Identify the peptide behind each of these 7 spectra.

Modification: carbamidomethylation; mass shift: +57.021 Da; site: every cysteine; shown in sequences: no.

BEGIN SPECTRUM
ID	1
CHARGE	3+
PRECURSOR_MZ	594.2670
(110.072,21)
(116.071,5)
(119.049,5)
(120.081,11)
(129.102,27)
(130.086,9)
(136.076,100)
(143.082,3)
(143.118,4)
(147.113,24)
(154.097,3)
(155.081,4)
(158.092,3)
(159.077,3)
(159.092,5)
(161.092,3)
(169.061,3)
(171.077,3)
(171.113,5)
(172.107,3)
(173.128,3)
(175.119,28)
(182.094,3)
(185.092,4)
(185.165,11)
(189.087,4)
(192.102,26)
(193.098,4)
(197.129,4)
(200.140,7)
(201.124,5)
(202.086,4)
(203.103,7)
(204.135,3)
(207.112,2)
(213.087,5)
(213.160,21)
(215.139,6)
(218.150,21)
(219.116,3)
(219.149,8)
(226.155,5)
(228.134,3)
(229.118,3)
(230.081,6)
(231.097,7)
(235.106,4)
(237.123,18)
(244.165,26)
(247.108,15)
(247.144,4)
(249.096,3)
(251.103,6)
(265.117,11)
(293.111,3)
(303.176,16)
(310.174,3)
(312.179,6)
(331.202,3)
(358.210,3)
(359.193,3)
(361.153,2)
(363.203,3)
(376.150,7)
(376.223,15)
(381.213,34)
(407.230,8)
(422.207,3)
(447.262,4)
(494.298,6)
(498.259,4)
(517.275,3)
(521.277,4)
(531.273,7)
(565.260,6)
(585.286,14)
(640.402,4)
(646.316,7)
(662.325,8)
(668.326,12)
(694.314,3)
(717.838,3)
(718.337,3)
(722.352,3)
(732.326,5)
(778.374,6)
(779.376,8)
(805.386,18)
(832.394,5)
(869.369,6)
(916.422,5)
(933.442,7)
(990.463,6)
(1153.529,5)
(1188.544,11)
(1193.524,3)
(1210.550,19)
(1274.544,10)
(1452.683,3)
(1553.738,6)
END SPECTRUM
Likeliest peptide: YTELGGYQHM(ox)SWHR, probability 0.99
Modifications: oxidation on M10; Calculated mass: 1779.7787 Da; Share of listed intensity explained: 37%; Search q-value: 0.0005
Peak labels: {"136.076": "Imm-Y", "175.119": "y1", "110.072": "Imm-H", "1210.550": "y10-CH4SO", "805.386": "y6-CH4SO", "237.123": "a2", "247.108": "b2-H2O", "585.286": "y4", "668.326": "y5-CH4SO", "265.117": "b2", "1274.544": "y10", "376.150": "b3-H2O", "933.442": "y7-CH4SO", "312.179": "y2", "869.369": "y6", "159.092": "Imm-W", "732.326": "y5", "1153.529": "y9-CH4SO", "498.259": "y3", "158.092": "y1-NH3", "694.314": "y11++", "228.134": "int(LGG)"}

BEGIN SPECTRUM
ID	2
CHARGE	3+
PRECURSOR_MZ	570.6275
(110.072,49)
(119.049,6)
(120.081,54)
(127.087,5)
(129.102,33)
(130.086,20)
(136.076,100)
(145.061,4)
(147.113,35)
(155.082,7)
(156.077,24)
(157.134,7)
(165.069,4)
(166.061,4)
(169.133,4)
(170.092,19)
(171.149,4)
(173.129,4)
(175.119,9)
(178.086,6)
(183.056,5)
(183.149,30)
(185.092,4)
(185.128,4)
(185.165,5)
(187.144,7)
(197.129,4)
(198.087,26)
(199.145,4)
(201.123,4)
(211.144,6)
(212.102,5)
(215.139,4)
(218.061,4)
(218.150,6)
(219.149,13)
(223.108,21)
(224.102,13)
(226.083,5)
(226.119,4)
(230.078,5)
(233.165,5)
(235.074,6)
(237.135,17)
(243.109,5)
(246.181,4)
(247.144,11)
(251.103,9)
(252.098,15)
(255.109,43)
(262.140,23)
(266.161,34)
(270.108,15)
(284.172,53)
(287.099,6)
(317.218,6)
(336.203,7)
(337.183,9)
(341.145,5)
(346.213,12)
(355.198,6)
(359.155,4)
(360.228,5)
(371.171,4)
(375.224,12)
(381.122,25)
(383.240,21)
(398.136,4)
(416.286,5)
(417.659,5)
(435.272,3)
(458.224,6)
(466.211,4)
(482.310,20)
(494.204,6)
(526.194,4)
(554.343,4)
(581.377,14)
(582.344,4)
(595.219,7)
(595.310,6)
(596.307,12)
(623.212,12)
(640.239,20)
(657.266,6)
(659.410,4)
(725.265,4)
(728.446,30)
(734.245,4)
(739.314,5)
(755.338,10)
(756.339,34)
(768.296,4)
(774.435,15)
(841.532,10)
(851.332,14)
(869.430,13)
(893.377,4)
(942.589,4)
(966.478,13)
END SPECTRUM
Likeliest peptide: YSM(ox)QNQTLFVVVHK, probability 0.99
Modifications: oxidation on M3; Calculated mass: 1708.8607 Da; Share of listed intensity explained: 47%; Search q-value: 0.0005; Source protein: Extended synaptotagmin-1 isoform X1 (LOC118262409, A0A9R0EFH1)
Peak labels: {"136.076": "Imm-Y", "120.081": "Imm-F", "284.172": "y2", "110.072": "Imm-H", "147.113": "y1", "266.161": "y2-H2O", "129.102": "y1-H2O", "728.446": "y6", "223.108": "a2", "383.240": "y3", "640.239": "b5", "130.086": "y1-NH3", "482.310": "y4", "851.332": "b7-H2O", "581.377": "y5", "623.212": "b5-NH3", "346.213": "int(FVV)", "841.532": "y7", "251.103": "b2", "336.203": "int(VVH)", "360.228": "int(LFV)", "768.296": "b6", "526.194": "b4", "398.136": "b3", "435.272": "int(VVVH)"}

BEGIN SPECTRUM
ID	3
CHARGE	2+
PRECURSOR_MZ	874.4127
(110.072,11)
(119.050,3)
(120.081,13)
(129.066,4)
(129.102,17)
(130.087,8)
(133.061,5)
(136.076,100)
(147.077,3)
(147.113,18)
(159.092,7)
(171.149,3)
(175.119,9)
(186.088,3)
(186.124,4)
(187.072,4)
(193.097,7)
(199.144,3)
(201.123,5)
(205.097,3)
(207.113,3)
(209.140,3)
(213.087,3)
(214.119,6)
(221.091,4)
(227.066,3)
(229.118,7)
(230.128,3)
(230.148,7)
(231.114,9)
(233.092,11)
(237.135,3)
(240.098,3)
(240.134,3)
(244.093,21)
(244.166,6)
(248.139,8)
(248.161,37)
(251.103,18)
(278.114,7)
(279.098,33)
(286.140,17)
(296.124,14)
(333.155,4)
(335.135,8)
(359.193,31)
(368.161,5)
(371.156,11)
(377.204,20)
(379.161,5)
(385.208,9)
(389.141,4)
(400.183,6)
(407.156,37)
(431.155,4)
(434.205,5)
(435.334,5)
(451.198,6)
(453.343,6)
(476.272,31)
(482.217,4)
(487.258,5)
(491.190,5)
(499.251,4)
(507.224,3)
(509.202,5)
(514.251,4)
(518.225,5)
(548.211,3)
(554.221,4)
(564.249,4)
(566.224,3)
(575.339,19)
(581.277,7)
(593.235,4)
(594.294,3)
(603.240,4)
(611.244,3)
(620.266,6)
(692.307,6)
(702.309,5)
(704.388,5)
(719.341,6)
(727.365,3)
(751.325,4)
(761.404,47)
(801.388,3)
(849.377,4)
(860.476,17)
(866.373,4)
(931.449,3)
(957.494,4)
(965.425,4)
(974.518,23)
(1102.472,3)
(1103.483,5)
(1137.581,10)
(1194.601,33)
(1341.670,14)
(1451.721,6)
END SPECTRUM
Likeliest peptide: YDQFGYNVGEVVETK, probability 0.99
Modifications: none; Calculated mass: 1746.8101 Da; Share of listed intensity explained: 72%; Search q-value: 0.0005; Source protein: Prostaglandin reductase 1 (LOC118264098, A0A9R0CX55)
Peak labels: {"136.076": "Imm-Y", "761.404": "y7", "248.161": "y2", "407.156": "b3", "279.098": "b2", "1194.601": "y11", "359.193": "y3-H2O", "476.272": "y4", "974.518": "y9", "244.093": "int(DQ)", "377.204": "y3", "575.339": "y5", "147.113": "y1", "251.103": "a2", "860.476": "y8", "286.140": "int(VGE)", "129.102": "y1-H2O", "1341.670": "y12", "120.081": "Imm-F", "1137.581": "y10", "385.208": "int(VGEV)", "130.087": "y1-NH3", "335.135": "int(GYN)", "229.118": "int(EV)", "230.148": "y2-H2O", "278.114": "int(YN)", "193.097": "int(GY-CO)", "400.183": "int(NVGE)", "1451.721": "y13-H2O", "214.119": "int(NV)", "704.388": "y6", "379.161": "a3", "201.123": "int(EV-CO)", "368.161": "int(FGY)", "434.205": "int(GYNV)", "221.091": "int(GY)", "186.124": "int(NV-CO)", "554.221": "b4", "593.235": "b5-H2O", "333.155": "int(QFG)", "187.072": "int(GE)", "957.494": "y9-NH3", "171.149": "int(VV-CO)", "199.144": "int(VV)", "611.244": "b5", "205.097": "int(FG)"}

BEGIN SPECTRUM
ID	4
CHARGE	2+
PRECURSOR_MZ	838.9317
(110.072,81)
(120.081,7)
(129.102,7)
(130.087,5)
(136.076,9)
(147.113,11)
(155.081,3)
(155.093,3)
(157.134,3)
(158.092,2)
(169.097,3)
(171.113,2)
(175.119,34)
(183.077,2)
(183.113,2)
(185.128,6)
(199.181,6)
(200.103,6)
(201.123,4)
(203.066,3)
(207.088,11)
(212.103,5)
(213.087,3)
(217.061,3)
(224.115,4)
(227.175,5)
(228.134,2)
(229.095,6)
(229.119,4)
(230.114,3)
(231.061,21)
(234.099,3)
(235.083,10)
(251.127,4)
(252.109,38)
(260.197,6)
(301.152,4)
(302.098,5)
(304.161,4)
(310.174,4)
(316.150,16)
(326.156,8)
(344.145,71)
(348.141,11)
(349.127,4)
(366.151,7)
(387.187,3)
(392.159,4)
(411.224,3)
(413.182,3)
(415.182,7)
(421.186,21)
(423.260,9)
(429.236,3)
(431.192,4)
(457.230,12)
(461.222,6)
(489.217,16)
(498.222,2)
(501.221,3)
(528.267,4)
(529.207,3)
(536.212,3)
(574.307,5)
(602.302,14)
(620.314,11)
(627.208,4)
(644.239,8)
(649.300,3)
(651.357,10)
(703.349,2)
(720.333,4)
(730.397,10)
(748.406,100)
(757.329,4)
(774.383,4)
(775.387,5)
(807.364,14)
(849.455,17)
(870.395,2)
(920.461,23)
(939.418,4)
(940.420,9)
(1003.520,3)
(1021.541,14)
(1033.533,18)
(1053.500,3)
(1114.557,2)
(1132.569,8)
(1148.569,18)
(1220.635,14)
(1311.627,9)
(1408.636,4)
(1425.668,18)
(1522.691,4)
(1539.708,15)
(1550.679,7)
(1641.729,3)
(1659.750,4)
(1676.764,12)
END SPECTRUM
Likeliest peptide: DDLIAQTATPPMYLK, probability 0.99
Modifications: none; Calculated mass: 1675.8491 Da; Share of listed intensity explained: 39%; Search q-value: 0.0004
Peak labels: {"748.406": "y6", "344.145": "b3", "231.061": "b2", "849.455": "y7", "489.217": "int(PPMY)", "316.150": "a3", "1220.635": "y11", "1021.541": "y9", "602.302": "y11-NH3++", "457.230": "b4", "147.113": "y1", "651.357": "y5", "136.076": "Imm-Y", "423.260": "y3", "1132.569": "y10-NH3", "326.156": "int(PPM)", "129.102": "y1-H2O", "260.197": "y2", "130.087": "y1-NH3", "301.152": "int(AQT)", "528.267": "b5", "429.236": "a4", "203.066": "a2", "1003.520": "y9-H2O"}

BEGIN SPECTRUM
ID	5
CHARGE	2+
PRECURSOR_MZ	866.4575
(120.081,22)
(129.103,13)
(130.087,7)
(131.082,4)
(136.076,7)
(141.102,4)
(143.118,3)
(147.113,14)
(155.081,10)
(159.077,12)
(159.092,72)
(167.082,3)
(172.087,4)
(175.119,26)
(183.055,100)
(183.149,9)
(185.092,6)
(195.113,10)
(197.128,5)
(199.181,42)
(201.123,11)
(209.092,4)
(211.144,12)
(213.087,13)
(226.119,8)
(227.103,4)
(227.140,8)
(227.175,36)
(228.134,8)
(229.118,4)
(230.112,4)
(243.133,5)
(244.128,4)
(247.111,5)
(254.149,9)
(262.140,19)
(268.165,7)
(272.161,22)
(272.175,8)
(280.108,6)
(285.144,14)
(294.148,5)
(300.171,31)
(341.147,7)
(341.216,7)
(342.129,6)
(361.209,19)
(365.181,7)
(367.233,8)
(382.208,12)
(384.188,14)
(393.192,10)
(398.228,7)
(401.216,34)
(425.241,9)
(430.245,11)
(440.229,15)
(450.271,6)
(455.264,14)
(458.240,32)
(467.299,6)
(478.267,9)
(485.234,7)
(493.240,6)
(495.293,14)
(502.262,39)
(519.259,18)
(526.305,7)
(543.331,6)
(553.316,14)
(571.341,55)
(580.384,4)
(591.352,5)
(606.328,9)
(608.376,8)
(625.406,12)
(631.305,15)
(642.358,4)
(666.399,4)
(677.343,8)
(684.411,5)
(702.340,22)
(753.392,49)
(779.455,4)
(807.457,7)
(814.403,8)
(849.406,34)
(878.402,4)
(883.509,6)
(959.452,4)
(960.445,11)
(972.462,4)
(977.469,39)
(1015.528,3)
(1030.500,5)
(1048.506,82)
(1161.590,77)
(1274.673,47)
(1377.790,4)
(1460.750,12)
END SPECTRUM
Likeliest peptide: SALWLLAQFAETPER, probability 0.99
Modifications: none; Calculated mass: 1730.8992 Da; Share of listed intensity explained: 54%; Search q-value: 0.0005
Peak labels: {"1048.506": "y9", "1161.590": "y10", "159.092": "Imm-W", "1274.673": "y11", "199.181": "int(LL-CO)", "977.469": "y8", "502.262": "y4", "227.175": "int(LL)", "401.216": "y3", "849.406": "y7", "458.240": "b4", "300.171": "int(LW)", "175.119": "y1", "120.081": "Imm-F", "702.340": "y6", "272.161": "b3", "631.305": "y5", "440.229": "b4-H2O", "384.188": "y3-NH3", "553.316": "b5-H2O", "1460.750": "y12", "159.077": "b2", "960.445": "y8-NH3", "430.245": "a4", "254.149": "b3-H2O", "272.175": "int(LW-CO)", "485.234": "y4-NH3", "883.509": "b8", "1030.500": "y9-H2O", "684.411": "b6", "131.082": "a2", "959.452": "y8-H2O", "209.092": "int(PE-H2O)", "227.103": "int(PE)", "666.399": "b6-H2O"}

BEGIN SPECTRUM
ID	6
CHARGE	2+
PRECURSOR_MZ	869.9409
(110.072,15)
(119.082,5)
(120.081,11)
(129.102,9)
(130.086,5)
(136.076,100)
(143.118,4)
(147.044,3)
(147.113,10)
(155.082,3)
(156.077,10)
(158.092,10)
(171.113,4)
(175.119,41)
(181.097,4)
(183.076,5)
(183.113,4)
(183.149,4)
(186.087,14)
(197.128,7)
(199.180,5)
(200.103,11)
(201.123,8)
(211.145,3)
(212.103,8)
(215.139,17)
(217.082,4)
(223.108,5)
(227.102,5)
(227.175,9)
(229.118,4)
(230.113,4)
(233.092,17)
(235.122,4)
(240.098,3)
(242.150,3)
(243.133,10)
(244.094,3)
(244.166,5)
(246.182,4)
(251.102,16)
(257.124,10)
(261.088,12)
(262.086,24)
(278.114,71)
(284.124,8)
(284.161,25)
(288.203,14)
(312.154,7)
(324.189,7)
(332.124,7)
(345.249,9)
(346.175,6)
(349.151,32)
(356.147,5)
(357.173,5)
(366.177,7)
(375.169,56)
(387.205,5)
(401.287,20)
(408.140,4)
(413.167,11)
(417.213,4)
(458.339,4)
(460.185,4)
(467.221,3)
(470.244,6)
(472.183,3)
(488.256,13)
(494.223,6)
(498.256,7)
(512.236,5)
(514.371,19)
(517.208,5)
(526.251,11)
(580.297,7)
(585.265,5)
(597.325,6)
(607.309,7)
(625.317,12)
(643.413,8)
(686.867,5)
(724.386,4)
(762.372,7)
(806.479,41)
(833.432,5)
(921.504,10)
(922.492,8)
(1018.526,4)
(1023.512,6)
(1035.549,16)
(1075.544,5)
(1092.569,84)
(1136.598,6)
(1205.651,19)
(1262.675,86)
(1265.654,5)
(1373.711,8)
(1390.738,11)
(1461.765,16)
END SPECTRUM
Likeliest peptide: YNAQGLGNDYEILLR, probability 0.99
Modifications: none; Calculated mass: 1737.8686 Da; Share of listed intensity explained: 59%; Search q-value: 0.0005
Peak labels: {"136.076": "Imm-Y", "1262.675": "y11", "1092.569": "y9", "278.114": "b2", "175.119": "y1", "806.479": "y6", "349.151": "b3", "401.287": "y3", "1205.651": "y10", "514.371": "y4", "215.139": "int(EI-CO)", "1035.549": "y8", "1461.765": "y13", "186.087": "int(NA)", "288.203": "y2", "261.088": "b2-NH3", "1390.738": "y12", "200.103": "int(AQ)", "257.124": "int(AQG)", "921.504": "y7", "158.092": "y1-NH3", "243.133": "int(EI)", "227.175": "int(IL)", "643.413": "y5", "1373.711": "y12-NH3", "332.124": "b3-NH3", "686.867": "y12-H2O++", "517.208": "b5-NH3", "1075.544": "y9-NH3", "199.180": "int(IL-CO)", "143.118": "int(GL-CO)", "1018.526": "y8-NH3", "171.113": "int(GL)", "408.140": "int(DYE)", "460.185": "b4-NH3"}

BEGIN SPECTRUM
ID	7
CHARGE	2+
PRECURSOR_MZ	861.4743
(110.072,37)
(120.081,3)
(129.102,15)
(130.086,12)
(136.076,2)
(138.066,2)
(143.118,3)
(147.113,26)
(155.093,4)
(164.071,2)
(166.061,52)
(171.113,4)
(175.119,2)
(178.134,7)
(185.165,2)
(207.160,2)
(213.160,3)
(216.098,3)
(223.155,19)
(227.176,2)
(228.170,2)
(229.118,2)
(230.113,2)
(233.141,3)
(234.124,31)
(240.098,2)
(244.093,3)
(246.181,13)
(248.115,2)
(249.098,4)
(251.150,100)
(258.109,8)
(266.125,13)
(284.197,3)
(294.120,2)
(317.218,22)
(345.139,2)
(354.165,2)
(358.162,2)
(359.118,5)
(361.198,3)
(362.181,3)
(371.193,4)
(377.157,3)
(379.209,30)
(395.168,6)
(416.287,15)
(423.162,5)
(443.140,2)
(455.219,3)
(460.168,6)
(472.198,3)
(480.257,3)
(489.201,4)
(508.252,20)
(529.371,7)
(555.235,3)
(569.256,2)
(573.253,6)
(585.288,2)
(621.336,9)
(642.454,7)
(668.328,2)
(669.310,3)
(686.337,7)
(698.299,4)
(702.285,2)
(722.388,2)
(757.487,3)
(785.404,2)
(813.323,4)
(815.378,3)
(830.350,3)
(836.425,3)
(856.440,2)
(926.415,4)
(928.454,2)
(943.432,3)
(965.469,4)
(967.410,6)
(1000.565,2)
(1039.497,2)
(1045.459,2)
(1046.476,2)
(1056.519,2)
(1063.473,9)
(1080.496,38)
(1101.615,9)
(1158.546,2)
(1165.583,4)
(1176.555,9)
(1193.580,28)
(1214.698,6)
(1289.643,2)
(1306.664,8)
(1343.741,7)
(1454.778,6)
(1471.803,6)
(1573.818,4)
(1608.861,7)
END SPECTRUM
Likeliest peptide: IHQEITNEDLLVAVK, probability 0.99
Modifications: none; Calculated mass: 1720.9359 Da; Share of listed intensity explained: 73%; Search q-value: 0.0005; Source protein: Vacuolar-sorting protein SNF8 (LOC118271229, A0A2H1VNK1)
Peak labels: {"251.150": "b2", "1080.496": "b9", "110.072": "Imm-H", "379.209": "b3", "1193.580": "b10", "147.113": "y1", "317.218": "y3", "508.252": "b4", "223.155": "a2", "416.287": "y4", "129.102": "y1-H2O", "246.181": "y2", "266.125": "int(HQ)", "130.086": "y1-NH3", "1101.615": "y10", "1063.473": "b9-NH3", "621.336": "b5", "1176.555": "b10-NH3", "1306.664": "b11", "258.109": "int(QE)", "1608.861": "y14", "1343.741": "y12", "529.371": "y5", "642.454": "y6", "1471.803": "y13", "460.168": "int(TNED)", "1214.698": "y11", "1454.778": "y13-NH3", "395.168": "int(HQE)", "359.118": "int(NED)", "371.193": "int(QEI)", "965.469": "b8", "171.113": "int(VA)", "1165.583": "a10", "757.487": "y7", "143.118": "int(VA-CO)", "377.157": "int(HQE-H2O)", "361.198": "b3-H2O", "244.093": "int(NE)", "233.141": "b2-H2O", "362.181": "b3-NH3", "216.098": "int(TN)", "480.257": "a4", "284.197": "int(LVA)", "836.425": "b7", "213.160": "int(LV)", "1289.643": "b11-NH3", "229.118": "int(DL)", "240.098": "int(QE-H2O)", "230.113": "int(QE-CO)", "1000.565": "y9", "722.388": "b6", "228.170": "y2-H2O", "227.176": "int(LL)", "345.139": "int(TNE)", "358.162": "int(EDL)", "185.165": "int(LV-CO)"}

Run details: Species in the dataset: Spodoptera frugiperda and Trichoplusia ni. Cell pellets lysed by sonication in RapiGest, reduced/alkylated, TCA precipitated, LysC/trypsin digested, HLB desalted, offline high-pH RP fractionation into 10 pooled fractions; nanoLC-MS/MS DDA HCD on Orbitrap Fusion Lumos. Digest: trypsin. Fragment peaks have been charge-reduced to 1+ wherever their charge could be determined.